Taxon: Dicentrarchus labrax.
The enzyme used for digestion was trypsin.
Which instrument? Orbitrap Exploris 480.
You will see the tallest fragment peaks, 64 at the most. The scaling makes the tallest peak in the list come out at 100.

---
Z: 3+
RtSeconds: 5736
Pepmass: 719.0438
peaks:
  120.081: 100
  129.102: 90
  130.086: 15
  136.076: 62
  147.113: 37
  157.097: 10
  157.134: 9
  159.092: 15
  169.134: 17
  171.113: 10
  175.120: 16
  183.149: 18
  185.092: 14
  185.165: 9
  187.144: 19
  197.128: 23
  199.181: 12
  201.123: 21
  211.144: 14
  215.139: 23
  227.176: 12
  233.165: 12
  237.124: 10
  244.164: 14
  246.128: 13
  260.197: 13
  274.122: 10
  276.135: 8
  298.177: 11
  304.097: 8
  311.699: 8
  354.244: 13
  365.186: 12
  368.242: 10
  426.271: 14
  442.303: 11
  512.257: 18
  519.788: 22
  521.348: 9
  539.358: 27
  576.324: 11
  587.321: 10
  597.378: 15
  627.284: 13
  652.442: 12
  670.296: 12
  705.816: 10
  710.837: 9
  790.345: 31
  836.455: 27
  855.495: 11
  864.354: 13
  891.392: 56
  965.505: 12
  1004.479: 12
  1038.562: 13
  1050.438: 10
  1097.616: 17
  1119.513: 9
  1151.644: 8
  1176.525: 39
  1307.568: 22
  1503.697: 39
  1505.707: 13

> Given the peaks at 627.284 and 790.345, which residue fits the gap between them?
They sit 163.061 apart, and that matches tyrosine (Y) (residue mass 163.063).

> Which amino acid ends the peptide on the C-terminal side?
Lysine, i.e. K.

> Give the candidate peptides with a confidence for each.
IPSIKIPVMGDLTYDFSMK
Probability correct: 0.99

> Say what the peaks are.
- 120.081: F immonium
- 129.102: y1-18
- 136.076: Y immonium
- 891.392: y7
- 1176.525: y10
- 1503.697: y13
- 147.113: y1
- 790.345: y6
- 539.358: b5
- 197.128: int PV
- 215.139: int LT
- 1307.568: y11
- 201.123: int SI
- 187.144: int LT-28
- 183.149: a2
- 512.257: y4
- 169.134: int PV-28
- 130.086: y1-17
- 426.271: int PSIK
- 211.144: b2
- 185.092: int PS
- 627.284: y5
- 652.442: b6
- 365.186: y3
- 1004.479: y8
- 576.324: b11^2
- 442.303: int SIKI
- 298.177: b3
- 157.097: int PS-28
- 521.348: b5-18
- 1119.513: y9
- 1151.644: b11
- 304.097: int MGD